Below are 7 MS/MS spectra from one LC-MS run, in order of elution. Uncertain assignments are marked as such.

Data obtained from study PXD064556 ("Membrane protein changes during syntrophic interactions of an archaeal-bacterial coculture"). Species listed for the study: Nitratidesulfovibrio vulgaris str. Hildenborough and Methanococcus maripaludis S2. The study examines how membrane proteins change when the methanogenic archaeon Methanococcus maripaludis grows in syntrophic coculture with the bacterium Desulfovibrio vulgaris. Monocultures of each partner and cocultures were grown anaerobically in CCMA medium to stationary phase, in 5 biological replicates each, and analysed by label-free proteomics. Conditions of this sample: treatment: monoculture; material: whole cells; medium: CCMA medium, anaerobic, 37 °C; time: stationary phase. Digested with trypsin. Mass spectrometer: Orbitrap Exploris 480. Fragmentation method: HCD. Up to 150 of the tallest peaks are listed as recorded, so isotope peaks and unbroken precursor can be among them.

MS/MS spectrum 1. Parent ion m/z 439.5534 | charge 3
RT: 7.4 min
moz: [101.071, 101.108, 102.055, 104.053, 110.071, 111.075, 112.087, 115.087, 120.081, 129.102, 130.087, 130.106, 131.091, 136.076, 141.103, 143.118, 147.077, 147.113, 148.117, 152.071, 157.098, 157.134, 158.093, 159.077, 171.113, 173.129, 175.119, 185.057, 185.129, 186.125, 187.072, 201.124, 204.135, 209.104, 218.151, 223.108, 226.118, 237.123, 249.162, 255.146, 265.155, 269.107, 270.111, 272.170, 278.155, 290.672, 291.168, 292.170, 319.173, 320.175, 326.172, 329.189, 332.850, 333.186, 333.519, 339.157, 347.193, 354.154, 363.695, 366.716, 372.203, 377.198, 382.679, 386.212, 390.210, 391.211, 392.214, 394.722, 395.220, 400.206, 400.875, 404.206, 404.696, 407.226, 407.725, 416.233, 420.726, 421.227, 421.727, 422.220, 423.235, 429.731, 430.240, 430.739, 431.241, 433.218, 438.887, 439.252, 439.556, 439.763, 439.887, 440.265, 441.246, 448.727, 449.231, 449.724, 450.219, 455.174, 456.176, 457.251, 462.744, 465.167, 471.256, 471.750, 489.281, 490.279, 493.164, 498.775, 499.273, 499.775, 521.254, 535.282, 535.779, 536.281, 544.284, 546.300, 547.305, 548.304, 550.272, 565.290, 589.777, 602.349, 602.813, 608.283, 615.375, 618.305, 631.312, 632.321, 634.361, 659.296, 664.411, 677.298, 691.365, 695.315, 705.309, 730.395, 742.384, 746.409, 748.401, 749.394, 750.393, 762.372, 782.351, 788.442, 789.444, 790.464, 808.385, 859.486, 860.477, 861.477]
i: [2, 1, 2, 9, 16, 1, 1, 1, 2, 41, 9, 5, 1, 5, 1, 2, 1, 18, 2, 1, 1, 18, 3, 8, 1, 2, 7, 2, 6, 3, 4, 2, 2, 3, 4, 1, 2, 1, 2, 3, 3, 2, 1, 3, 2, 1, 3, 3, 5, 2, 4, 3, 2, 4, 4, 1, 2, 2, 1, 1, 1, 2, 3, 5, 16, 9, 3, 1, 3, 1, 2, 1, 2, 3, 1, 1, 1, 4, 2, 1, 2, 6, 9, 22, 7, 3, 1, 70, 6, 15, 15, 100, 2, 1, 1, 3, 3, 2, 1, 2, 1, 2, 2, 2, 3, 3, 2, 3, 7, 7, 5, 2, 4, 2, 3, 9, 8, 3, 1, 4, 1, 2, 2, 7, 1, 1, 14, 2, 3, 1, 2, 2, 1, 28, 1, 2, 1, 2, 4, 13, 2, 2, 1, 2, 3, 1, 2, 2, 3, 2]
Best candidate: DAMHAGGKGVASGR at M+3
Match confidence: high
PTMs: none | Neutral mass: 1315.638 Da (M+3 peak)
Peaks accounted for:
101.108: imm K
104.053: imm M
110.071: imm H
111.075: imm H M+1
112.087: imm R-NH3
158.093: y_1-NH3
159.077: a_2
175.119: y_1
187.072: b_2
319.173: y_3
320.175: y_3 M+1
329.189: y_7-NH3++
332.850: y_11+++
333.186: y_11+++ M+1
333.519: y_11+++ M+2
372.203: y_4-H2O
386.212: y_9-NH3++
390.210: y_4
391.211: y_4 M+1
392.214: y_4 M+2
394.722: y_9++
395.220: y_9++ M+1
430.240: y_10++
430.739: y_10++ M+1
431.241: y_10++ M+2
455.174: b_4
489.281: y_5
498.775: y_11++
499.273: y_11++ M+1
499.775: y_11++ M+2
546.300: y_6
547.305: y_6 M+1
548.304: y_6 M+2
788.442: y_9
789.444: y_9 M+1
859.486: y_10

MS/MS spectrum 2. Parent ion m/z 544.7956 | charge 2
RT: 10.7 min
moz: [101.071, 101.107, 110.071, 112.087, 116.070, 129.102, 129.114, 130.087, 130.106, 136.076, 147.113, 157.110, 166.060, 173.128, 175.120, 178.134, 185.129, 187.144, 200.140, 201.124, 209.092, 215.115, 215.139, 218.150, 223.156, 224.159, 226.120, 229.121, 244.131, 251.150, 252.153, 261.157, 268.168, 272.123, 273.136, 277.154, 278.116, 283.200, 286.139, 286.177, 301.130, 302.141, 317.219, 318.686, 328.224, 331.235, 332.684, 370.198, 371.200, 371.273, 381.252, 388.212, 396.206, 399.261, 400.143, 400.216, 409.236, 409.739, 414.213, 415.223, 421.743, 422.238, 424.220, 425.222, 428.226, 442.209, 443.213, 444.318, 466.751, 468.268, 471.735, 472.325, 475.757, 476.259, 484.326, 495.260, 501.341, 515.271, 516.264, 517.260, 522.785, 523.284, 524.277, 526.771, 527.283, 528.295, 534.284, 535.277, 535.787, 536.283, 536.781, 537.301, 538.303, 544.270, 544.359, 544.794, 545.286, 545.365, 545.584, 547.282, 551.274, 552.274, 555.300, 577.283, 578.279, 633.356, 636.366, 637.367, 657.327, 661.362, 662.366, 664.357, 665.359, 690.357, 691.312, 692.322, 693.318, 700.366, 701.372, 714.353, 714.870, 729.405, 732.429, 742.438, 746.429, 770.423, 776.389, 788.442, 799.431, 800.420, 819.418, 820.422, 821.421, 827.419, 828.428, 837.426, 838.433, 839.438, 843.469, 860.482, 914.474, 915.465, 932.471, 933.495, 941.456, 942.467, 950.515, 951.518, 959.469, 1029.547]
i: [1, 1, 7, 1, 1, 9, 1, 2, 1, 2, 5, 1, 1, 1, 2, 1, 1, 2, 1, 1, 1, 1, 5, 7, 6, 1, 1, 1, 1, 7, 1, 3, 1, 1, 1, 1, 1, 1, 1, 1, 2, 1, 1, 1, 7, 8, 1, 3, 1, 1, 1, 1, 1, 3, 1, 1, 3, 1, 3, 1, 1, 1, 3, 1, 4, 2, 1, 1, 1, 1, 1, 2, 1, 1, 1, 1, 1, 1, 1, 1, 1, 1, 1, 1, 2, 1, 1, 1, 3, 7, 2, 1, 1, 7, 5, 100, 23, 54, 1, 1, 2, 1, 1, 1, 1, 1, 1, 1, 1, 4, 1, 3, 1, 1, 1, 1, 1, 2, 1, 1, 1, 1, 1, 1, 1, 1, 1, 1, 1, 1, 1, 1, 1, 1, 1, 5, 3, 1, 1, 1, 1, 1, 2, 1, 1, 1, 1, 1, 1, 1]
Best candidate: HLHYIYNK at M+1
Match confidence: fairly high
PTMs: none | Neutral mass: 1087.577 Da (M+1 peak)
Peaks accounted for:
101.107: imm K
110.071: imm H
129.102: y_1-H2O
130.087: y_1-NH3
130.106: y_1-H2O M+1
136.076: imm Y
147.113: y_1
223.156: a_2
224.159: a_2 M+1
244.131: y_2-NH3
251.150: b_2
252.153: b_2 M+1
261.157: y_2
332.684: b_5++
370.198: b_3-H2O
371.200: b_3-H2O M+1
388.212: b_3
414.213: b_6++
424.220: y_3
425.222: y_3 M+1
475.757: y_7++
476.259: y_7++ M+1
535.277: p-H2O++
537.301: y_4
538.303: y_4 M+1
551.274: b_4
552.274: b_4 M+1
636.366: a_5
637.367: a_5 M+1
664.357: b_5
665.359: b_5 M+1
700.366: y_5
701.372: y_5 M+1
799.431: a_6
827.419: b_6
828.428: b_6 M+1
837.426: y_6
838.433: y_6 M+1
839.438: y_6 M+2
933.495: y_7-NH3
941.456: b_7
942.467: b_7 M+1
950.515: y_7
951.518: y_7 M+1

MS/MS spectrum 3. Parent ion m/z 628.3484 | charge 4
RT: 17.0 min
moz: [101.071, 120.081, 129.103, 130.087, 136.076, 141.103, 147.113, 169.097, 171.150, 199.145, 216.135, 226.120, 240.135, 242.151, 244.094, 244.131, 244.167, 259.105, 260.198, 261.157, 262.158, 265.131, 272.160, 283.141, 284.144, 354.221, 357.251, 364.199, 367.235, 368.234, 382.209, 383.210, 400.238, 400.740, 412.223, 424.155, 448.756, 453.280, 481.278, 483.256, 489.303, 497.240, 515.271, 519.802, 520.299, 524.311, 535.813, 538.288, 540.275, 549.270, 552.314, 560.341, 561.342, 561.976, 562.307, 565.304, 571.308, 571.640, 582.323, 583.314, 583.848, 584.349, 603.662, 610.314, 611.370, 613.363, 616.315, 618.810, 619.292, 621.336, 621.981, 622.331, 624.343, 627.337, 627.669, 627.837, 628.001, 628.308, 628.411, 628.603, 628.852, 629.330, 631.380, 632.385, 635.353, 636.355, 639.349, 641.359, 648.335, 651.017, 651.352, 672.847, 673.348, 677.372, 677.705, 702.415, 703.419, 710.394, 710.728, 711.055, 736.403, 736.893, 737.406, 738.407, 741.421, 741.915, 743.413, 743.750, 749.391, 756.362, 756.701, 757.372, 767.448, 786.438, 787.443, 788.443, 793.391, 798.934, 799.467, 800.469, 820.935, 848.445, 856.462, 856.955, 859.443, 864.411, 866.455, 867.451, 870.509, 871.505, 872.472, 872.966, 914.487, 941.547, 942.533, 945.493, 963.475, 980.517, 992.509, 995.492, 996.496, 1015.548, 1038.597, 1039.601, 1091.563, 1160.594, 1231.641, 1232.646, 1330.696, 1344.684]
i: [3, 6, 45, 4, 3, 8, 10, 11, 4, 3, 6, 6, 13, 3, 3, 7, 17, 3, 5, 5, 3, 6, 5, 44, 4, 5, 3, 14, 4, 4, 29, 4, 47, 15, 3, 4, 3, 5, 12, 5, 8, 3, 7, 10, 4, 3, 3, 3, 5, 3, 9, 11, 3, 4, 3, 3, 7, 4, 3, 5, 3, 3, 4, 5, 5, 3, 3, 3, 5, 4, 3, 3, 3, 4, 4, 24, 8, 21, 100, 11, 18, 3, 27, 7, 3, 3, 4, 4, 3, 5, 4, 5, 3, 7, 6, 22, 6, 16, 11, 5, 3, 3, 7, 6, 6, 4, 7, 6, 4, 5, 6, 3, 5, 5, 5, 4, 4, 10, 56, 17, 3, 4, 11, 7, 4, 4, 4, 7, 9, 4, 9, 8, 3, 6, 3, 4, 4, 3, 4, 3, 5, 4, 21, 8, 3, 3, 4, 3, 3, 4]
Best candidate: D(-h2o)GKVVASKFDTVDKPAAPAAATQLK
Match confidence: fairly high
PTMs: dehydration on D1 | Neutral mass: 2509.364 Da
Peaks accounted for:
101.071: imm Q
120.081: imm F
129.103: y_1-H2O
130.087: y_1-NH3
141.103: int(PA-CO)
147.113: y_1
169.097: int(PA)
171.150: int(VV-CO)
199.145: int(VV)
216.135: int(SK)
240.135: int(PAA)
242.151: int(QL)
244.131: int(DK)
260.198: y_2
265.131: b_3-H2O
272.160: y_5-NH3++
283.141: b_3
284.144: b_3 M+1
364.199: b_4-H2O
382.209: b_4
383.210: b_4 M+1
400.238: y_8++
400.740: y_8++ M+1
412.223: int(DKPA)
448.756: b_9-H2O++
453.280: a_5
481.278: b_5
489.303: y_4
515.271: b_10++
519.802: y_11++
520.299: y_11++ M+1
540.275: int(PAAATQ)
552.314: b_6
560.341: y_5
561.342: y_5 M+1
571.308: b_17+++
571.640: b_17+++ M+1
583.848: y_12++
584.349: y_12++ M+1
603.662: b_18+++
613.363: y_6-H2O
621.336: b_7-H2O
631.380: y_6
632.385: y_6 M+1
639.349: b_7
641.359: y_13++
651.017: b_20+++
651.352: b_20+++ M+1
672.847: b_13++
673.348: b_13++ M+1
677.372: y_20+++
677.705: y_20+++ M+1
702.415: y_7
703.419: y_7 M+1
710.394: y_21+++
710.728: y_21+++ M+1
736.893: b_14++
741.421: y_15++
743.413: y_22+++
743.750: y_22+++ M+1
767.448: b_8
798.934: y_16++
799.467: y_8
800.469: y_8 M+1
820.935: b_16++
856.462: b_17++
870.509: y_9
871.505: y_9 M+1
872.472: y_17++
941.547: y_10
1015.548: y_20++
1038.597: y_11
1039.601: y_11 M+1
1344.684: b_13

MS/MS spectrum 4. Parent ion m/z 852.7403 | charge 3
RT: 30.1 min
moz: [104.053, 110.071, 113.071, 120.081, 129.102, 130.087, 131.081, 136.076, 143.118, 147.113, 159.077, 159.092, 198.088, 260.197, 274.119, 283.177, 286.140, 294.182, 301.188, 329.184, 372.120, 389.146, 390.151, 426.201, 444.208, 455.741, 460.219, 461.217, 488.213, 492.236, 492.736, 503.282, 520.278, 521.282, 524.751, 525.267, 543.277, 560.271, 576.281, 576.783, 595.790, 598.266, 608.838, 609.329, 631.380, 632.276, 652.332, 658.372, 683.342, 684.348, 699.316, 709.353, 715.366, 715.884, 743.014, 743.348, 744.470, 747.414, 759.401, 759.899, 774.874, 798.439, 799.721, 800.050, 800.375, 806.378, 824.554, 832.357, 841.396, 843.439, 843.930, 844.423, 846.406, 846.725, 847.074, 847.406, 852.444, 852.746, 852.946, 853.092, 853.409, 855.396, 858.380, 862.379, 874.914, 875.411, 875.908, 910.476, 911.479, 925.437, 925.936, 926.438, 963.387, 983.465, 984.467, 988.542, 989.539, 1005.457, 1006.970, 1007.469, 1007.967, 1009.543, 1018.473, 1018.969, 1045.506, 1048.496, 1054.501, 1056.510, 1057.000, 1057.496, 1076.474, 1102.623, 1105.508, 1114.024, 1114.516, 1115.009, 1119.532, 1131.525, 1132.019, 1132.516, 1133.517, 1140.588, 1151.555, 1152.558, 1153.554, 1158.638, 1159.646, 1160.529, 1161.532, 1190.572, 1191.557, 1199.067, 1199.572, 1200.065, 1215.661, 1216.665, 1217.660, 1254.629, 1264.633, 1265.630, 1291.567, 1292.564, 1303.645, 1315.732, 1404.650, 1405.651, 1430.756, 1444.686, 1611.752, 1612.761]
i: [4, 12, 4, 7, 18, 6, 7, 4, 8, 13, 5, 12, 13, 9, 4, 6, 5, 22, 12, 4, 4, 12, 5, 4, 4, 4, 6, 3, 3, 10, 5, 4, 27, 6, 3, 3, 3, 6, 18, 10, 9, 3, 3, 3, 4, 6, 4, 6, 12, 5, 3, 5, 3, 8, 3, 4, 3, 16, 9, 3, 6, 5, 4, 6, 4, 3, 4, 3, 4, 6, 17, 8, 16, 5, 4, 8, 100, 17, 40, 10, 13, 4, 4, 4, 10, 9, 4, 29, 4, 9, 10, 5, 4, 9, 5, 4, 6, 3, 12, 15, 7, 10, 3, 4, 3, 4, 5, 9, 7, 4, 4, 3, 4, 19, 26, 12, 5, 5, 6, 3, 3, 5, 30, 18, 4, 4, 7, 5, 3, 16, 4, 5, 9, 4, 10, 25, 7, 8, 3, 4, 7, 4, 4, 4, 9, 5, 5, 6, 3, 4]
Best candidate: GTGIDVYTHSEMLPAHYYPEFK at M+1
Match confidence: high
PTMs: none | Neutral mass: 2555.199 Da (M+1 peak)
Peaks accounted for:
104.053: imm M
110.071: imm H
120.081: imm F
129.102: y_1-H2O
130.087: y_1-NH3
131.081: a_2
136.076: imm Y
147.113: y_1
159.077: b_2
198.088: b_3-H2O
286.140: int(GID)
294.182: y_2
301.188: a_4
329.184: b_4
426.201: b_5-H2O
444.208: b_5
492.236: y_7++
492.736: y_7++ M+1
520.278: y_4
521.282: y_4 M+1
525.267: b_6-H2O
543.277: b_6
576.281: y_9++
576.783: y_9++ M+1
683.342: y_5
684.348: y_5 M+1
806.378: y_13++
846.406: y_6
846.725: p-NH3+++
847.406: y_6 M+1
855.396: b_16++
874.914: y_14++
875.411: y_14++ M+1
875.908: y_14++ M+2
925.437: y_15++
925.936: y_15++ M+1
926.438: y_15++ M+2
983.465: y_7
984.467: y_7 M+1
1006.970: y_16++
1007.469: y_16++ M+1
1007.967: y_16++ M+2
1018.473: b_18++
1018.969: b_18++ M+1
1054.501: y_8
1056.510: y_17++
1105.508: y_18-NH3++
1114.024: y_18++
1114.516: y_18++ M+1
1115.009: y_18++ M+2
1131.525: b_20++
1132.019: b_20++ M+1
1132.516: b_20++ M+2
1151.555: y_9
1152.558: y_9 M+1
1153.554: y_9 M+2
1160.529: b_11
1161.532: b_11 M+1
1199.067: y_20++
1199.572: y_20++ M+1
1200.065: y_20++ M+2
1264.633: y_10
1265.630: y_10 M+1
1291.567: b_12
1292.564: b_12 M+1
1404.650: b_13
1405.651: b_13 M+1
1611.752: y_13
1612.761: y_13 M+1

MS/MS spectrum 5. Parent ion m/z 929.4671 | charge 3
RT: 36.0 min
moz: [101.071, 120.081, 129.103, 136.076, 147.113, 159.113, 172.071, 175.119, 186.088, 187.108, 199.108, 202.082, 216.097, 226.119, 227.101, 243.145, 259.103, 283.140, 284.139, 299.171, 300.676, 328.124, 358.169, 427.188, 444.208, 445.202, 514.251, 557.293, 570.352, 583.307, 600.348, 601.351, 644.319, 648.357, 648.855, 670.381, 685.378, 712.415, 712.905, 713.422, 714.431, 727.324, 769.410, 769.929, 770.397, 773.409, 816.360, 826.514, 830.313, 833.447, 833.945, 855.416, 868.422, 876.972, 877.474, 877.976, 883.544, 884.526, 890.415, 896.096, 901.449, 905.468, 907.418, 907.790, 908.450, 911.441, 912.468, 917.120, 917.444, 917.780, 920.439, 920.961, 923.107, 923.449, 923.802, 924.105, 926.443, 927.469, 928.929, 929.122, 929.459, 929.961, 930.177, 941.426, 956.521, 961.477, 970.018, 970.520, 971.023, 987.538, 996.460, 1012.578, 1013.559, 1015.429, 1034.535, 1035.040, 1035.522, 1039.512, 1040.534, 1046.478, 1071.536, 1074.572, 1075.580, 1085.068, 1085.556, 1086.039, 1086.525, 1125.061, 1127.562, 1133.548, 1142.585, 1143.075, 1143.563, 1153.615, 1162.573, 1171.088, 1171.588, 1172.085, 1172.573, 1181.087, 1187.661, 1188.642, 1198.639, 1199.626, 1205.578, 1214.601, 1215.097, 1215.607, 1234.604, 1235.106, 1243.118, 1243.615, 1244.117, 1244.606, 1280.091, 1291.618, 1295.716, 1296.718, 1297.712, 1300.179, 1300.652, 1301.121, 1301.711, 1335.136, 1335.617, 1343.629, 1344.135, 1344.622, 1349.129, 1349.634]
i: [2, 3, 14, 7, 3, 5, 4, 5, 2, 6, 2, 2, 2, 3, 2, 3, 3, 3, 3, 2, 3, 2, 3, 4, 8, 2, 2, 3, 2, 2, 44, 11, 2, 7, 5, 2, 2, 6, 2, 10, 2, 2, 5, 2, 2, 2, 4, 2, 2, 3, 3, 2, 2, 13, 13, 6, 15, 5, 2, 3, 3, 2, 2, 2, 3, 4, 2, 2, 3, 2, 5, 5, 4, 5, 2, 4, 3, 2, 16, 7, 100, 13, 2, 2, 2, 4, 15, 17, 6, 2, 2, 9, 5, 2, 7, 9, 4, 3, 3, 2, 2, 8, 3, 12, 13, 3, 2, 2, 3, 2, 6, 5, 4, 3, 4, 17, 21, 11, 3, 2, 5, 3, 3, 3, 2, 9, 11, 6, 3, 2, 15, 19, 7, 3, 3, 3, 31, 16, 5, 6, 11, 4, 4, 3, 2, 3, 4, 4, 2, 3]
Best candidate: VSNGSGDTEWSQNKPWEGLIPQSIR at M+1
Match confidence: high
PTMs: none | Neutral mass: 2785.379 Da (M+1 peak)
Peaks accounted for:
101.071: imm Q
159.113: a_2
172.071: int(NG)
175.119: y_1
187.108: b_2
202.082: int(SN)
216.097: int(SQ)
226.119: int(PQ)
243.145: y_4-H2O++
259.103: int(SNG)
283.140: b_3-H2O
284.139: int(PW)
300.676: y_5++
358.169: b_4
427.188: b_5-H2O
445.202: b_5
600.348: y_5
601.351: y_5 M+1
648.357: y_11++
648.855: y_11++ M+1
712.415: y_12++
713.422: y_6
714.431: y_6 M+1
826.514: y_7
830.313: b_9-NH3
833.447: y_14++
833.945: y_14++ M+1
876.972: y_15++
877.474: y_15++ M+1
877.976: y_15++ M+2
883.544: y_8
896.096: y_24+++
923.107: p-H2O+++
923.449: p-H2O+++ M+1
929.122: p+++
929.459: p+++ M+1
970.018: y_16++
970.520: y_16++ M+1
971.023: y_16++ M+2
1012.578: y_9
1015.429: b_10-H2O
1034.535: y_17++
1035.040: y_17++ M+1
1085.068: y_18++
1133.548: y_19-H2O++
1142.585: y_19++
1162.573: y_20-NH3++
1171.088: y_20++
1171.588: y_20++ M+1
1172.085: y_20++ M+2
1198.639: y_10
1205.578: y_21-H2O++
1214.601: y_21++
1215.097: y_21++ M+1
1215.607: y_21++ M+2
1234.604: y_22-NH3++
1235.106: y_22-NH3++ M+1
1243.118: y_22++
1243.615: y_22++ M+1
1244.117: y_22++ M+2
1291.618: y_23-NH3++
1295.716: y_11
1296.718: y_11 M+1
1297.712: y_11 M+2
1335.136: y_24-NH3++
1343.629: y_24++
1344.135: y_24++ M+1

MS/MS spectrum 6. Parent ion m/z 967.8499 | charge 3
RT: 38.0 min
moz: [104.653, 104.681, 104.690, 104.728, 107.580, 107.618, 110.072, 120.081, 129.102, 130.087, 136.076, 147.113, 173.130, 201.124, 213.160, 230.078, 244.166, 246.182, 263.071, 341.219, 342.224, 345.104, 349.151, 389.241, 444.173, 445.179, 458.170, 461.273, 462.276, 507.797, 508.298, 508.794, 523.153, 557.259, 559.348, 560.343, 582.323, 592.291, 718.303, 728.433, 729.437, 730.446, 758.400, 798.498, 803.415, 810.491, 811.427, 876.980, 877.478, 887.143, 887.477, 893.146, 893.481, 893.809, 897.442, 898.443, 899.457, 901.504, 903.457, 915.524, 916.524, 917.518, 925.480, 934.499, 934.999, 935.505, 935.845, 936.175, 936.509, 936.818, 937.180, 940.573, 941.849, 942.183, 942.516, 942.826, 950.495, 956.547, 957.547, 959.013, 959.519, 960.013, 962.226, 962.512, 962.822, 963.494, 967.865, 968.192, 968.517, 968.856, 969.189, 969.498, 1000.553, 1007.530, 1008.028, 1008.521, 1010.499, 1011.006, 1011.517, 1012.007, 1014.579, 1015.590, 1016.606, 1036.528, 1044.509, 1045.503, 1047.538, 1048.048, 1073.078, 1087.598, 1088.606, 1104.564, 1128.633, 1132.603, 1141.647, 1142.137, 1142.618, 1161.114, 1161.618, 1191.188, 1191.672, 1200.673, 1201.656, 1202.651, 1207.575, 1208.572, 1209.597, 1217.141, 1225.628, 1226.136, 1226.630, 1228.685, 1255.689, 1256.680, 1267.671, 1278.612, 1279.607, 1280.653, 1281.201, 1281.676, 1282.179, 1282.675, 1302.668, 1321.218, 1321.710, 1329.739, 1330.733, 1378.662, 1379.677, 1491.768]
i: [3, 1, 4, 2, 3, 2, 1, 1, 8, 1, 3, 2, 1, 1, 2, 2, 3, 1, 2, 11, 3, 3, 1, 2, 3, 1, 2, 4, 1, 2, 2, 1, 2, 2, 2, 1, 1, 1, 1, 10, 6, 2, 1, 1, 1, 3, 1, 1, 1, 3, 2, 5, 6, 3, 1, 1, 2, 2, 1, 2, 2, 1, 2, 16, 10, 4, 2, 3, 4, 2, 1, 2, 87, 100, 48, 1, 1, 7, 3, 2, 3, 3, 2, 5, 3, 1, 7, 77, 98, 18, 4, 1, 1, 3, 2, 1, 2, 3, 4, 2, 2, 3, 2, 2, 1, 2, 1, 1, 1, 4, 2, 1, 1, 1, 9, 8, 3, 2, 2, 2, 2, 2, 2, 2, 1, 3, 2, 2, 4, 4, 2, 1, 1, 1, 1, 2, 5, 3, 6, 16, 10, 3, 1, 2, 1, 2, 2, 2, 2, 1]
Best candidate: FGQKMPLIVLVDNGSTDEDIPAVSQVK at M+1
Match confidence: medium
Alternatives: FGQKMPLIVLVDN(deam)GSTDEDIPAVSQVK (very low)
The extra dalton could be deamidation or an isotope peak.
Neutral mass: 2900.528 Da (M+1 peak)
Peaks accounted for (best match):
120.081: imm F
129.102: y_1-H2O
130.087: y_1-NH3
147.113: y_1
246.182: y_2
461.273: y_4
462.276: y_4 M+1
507.797: b_9++
508.298: b_9++ M+1
560.343: y_5
592.291: b_5
728.433: y_7
729.437: y_7 M+1
730.446: y_7 M+2
899.457: b_17-H2O++
915.524: b_8
916.524: b_8 M+1
956.547: y_9
957.547: y_9 M+1
1014.579: b_9
1015.590: b_9 M+1

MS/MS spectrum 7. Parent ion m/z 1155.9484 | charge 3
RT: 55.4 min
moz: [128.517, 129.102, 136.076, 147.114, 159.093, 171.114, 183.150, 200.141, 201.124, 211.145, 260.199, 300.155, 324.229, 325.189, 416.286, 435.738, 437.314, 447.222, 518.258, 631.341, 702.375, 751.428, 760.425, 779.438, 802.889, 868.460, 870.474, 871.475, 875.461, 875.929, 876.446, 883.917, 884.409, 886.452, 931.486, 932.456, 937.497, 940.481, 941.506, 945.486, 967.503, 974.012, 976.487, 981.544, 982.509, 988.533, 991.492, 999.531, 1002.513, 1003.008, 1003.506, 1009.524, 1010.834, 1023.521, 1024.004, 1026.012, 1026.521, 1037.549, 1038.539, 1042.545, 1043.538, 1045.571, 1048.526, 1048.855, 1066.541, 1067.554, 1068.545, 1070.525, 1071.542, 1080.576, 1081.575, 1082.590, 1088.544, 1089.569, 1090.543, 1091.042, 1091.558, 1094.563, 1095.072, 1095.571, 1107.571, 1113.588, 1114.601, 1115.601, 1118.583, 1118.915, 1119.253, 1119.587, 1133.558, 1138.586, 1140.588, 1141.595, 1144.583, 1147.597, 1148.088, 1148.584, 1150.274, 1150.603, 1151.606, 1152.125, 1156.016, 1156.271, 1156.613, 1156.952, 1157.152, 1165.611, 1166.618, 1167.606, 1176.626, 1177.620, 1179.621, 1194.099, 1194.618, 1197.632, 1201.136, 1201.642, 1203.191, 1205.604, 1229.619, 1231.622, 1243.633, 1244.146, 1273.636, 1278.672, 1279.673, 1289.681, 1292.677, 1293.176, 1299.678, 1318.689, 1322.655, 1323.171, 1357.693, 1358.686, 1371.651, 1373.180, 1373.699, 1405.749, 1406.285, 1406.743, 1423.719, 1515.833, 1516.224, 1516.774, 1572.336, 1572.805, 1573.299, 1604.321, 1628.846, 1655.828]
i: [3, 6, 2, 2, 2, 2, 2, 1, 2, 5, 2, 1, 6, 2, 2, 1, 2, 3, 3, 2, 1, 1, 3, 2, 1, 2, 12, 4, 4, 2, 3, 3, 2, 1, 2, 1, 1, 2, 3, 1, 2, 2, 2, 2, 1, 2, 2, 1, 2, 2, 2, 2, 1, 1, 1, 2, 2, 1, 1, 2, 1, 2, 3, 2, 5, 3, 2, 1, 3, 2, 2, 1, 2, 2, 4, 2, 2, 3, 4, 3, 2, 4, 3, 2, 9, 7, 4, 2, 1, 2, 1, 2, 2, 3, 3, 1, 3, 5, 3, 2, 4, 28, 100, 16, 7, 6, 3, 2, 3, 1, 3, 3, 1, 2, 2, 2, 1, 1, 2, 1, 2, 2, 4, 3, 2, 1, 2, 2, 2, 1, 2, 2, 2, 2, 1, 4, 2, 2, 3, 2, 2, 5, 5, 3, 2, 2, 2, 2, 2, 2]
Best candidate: IPLLGQEMVVVKLDTDDDLAIVGTEAYEGVIK plus a sodium ion in place of a proton (+21.982 Da), site not determined
Match confidence: low
Neutral mass: 3464.823 Da
Peaks accounted for:
129.102: y_1-H2O
136.076: imm Y
147.114: y_1
183.150: a_2
211.145: b_2
260.199: y_2
300.155: int(DLA)
324.229: b_3
416.286: y_4
437.314: b_4
631.341: y_12-NH3++
751.428: b_7
779.438: y_7
981.544: b_9
1002.513: b_18++
1003.008: b_18++ M+1
1003.506: b_18++ M+2
1009.524: y_9
1048.526: y_10-H2O
1066.541: y_10
1067.554: y_10 M+1
1094.563: b_20++
1095.072: b_20++ M+1
1095.571: b_20++ M+2
1147.597: y_11-H2O
1150.274: p-NH3+++
1150.603: p-NH3+++ M+1
1165.611: y_11
1166.618: y_11 M+1
1292.677: y_24++
1293.176: y_24++ M+1
1516.774: b_28-H2O++